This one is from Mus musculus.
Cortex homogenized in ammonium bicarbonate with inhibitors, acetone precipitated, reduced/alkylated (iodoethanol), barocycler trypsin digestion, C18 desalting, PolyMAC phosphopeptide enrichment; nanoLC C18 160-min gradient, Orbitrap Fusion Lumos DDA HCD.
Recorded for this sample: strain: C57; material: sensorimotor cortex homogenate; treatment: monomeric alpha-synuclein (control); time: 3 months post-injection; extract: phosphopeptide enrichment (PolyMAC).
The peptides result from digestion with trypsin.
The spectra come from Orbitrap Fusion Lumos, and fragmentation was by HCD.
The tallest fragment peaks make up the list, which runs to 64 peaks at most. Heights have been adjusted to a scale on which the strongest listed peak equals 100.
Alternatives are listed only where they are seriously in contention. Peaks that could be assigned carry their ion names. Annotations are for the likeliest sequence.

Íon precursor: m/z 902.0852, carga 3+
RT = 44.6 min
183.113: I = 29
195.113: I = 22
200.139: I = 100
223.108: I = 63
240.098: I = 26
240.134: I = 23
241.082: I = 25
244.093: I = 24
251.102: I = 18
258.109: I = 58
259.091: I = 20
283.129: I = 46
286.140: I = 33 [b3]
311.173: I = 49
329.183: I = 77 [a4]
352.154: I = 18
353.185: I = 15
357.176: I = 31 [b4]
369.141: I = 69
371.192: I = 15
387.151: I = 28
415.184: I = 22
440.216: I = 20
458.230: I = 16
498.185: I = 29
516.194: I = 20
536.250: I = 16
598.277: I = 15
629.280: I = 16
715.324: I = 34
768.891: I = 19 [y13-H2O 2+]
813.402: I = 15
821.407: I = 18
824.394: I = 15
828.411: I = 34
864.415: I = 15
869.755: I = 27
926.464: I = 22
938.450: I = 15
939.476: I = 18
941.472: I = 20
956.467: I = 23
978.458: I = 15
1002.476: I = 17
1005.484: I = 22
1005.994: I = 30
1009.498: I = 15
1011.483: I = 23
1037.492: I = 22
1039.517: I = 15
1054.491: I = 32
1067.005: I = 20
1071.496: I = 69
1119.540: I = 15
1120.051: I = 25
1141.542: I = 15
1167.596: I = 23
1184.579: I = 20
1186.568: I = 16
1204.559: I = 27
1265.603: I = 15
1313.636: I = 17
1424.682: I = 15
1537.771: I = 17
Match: AVDADSGYNAWLSYELLSWPGSM(ox)R
P(correct): 0.45
Alternatives: VYM(ox)HPDSPNTGAHWMRQEISFGK (0.10); something unlisted (0.45)